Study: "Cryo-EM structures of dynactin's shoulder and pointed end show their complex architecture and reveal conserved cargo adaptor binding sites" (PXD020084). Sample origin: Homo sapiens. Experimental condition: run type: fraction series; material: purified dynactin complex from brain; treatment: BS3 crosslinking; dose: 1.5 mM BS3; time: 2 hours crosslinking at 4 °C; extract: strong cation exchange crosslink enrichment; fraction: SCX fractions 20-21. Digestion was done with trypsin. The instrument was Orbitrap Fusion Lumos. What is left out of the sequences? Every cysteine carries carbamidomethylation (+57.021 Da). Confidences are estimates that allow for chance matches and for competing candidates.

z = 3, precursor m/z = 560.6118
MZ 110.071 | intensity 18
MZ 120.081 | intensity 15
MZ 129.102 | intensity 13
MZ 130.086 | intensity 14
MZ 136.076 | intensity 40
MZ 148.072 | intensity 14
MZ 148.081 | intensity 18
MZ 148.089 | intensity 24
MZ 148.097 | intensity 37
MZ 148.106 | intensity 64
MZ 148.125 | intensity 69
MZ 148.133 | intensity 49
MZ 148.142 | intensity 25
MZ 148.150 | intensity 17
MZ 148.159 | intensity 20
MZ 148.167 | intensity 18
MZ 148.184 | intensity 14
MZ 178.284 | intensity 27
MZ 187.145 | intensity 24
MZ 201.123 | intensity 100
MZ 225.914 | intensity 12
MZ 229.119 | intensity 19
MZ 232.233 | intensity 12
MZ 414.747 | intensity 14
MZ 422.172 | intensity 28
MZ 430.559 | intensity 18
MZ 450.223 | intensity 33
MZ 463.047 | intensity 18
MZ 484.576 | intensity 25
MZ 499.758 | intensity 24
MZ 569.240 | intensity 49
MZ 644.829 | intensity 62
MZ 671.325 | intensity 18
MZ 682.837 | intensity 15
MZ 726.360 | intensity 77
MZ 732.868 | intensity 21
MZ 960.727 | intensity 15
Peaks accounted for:
- imm H, 110.071
- imm F, 120.081
- y1-H2O, 129.102
- y1-NH3, 130.086
- imm Y, 136.076
- a2, 201.123
- b2, 229.119
- y3, 422.172
- b7^2+, 450.223
- y11^3+, 484.576
- b8^2+, 499.758
- y4, 569.240
- y10^2+, 644.829
- y11^2+, 726.360
Putative peptide: DLYHRVDVIFCDK [firm]
Molecular formula: C75H114N20O22S; Calculated mass: 1678.8137 Da; Intensity explained: 48%; Bonds covered: 6 of 12; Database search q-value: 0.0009; From protein: Ubiquitin carboxyl-terminal hydrolase 7 (USP7, Q93009); Species: Homo sapiens; Neutral mass: 1678.814 Da